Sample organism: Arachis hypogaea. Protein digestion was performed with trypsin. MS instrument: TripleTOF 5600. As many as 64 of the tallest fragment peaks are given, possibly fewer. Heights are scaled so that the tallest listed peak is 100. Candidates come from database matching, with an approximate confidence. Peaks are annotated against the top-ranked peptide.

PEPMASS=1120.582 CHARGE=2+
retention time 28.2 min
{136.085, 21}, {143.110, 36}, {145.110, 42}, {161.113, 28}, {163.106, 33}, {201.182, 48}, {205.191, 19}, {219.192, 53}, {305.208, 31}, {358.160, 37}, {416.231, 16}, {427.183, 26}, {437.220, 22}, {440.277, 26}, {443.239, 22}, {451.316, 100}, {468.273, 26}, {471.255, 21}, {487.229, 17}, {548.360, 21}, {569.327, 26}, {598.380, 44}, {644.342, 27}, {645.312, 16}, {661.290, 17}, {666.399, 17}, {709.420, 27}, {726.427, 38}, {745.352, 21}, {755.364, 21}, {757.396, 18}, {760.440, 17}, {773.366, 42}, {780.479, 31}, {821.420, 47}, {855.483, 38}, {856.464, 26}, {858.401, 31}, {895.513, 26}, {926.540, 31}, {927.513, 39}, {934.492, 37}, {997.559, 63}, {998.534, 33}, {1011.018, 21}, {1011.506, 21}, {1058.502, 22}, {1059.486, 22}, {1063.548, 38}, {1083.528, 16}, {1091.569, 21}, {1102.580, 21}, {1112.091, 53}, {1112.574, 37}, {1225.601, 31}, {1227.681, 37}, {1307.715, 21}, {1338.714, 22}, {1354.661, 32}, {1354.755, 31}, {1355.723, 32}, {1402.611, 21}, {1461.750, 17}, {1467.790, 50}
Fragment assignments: 451.316 -> y1 | 598.380 -> y2 | 726.427 -> y3 | 855.483 -> y4 | 926.540 -> y5 | 997.559 -> y6 | 1354.755 -> y9 | 1467.790 -> y10 | 358.160 -> b3 | 471.255 -> b4 | 645.312 -> b6 | 773.366 -> b7 | 709.420 -> y3-NH3 | 755.364 -> b7-H2O | 1225.601 -> b11-H2O | 1112.091 -> precursor-NH3++ | 305.208 -> whole tag | 1112.574 -> precursor-NH3++ iso1
Leading candidate: IEDLSSQLQTQAAEQFK(itraq8) [99%]
Modifications: an iTRAQ 8-plex tag on K17
Molecular formula: C90[13C]7H158N25[15N]O34
Monoisotopic mass: 2239.1639 Da
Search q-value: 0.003